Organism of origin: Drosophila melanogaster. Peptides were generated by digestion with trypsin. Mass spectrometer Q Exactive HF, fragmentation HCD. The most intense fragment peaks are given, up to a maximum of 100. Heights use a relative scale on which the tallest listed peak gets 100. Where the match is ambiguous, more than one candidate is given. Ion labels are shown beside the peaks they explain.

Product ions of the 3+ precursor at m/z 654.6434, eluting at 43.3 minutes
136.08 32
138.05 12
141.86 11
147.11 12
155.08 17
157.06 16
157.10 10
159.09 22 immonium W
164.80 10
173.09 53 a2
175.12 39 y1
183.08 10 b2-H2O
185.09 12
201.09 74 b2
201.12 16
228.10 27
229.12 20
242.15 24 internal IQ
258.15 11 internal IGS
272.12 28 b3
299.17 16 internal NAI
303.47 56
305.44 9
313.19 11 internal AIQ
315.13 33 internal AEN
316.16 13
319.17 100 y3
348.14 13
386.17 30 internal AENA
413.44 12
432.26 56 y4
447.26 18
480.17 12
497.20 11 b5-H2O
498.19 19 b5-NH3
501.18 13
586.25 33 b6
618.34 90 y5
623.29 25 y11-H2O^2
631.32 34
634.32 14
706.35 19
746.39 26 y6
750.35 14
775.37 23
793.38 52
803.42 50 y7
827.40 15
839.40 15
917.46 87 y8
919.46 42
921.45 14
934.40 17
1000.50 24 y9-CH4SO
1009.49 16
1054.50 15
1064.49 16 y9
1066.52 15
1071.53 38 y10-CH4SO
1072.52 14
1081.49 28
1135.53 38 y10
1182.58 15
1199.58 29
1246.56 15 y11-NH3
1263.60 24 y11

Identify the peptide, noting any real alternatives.
* AEAENAIQAM(ox)NGQWIGSR - 99%

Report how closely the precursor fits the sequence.
Using the theoretical m/z of 654.6427, one obtains an error of +1.1 ppm.

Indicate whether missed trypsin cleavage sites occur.
The peptide contains none.

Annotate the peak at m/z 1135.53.
The ion y10 accounts for m/z 1135.53: the last 10 residues (AMNGQWIGSR), charge 1+.